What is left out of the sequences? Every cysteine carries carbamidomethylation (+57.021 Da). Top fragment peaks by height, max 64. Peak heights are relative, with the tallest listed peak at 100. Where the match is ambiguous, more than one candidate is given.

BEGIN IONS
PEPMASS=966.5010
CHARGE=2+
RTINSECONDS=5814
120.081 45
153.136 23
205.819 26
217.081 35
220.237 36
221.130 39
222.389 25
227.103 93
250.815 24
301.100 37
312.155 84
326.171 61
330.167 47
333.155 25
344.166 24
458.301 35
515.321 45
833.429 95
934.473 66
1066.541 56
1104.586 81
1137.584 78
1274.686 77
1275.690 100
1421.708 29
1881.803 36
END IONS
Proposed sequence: FGQPEVGLGITPGFGGTQR[Methyl], 35%; alternatively none of these, 65%
What each peak is: 120.081: immonium F, 326.171: internal PEV, 333.155: b3, 833.429: y8, 934.473: y9, 1104.586: y11, 1274.686: y13, 1275.690: y13 M+1

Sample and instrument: The sample: organism: Clostridium kluyveri-dominated enrichment culture; material: cell pellet; medium: mineral medium. For digestion, trypsin was used. The peptide ions were fragmented by HCD; the mass spectrometer was Q Exactive.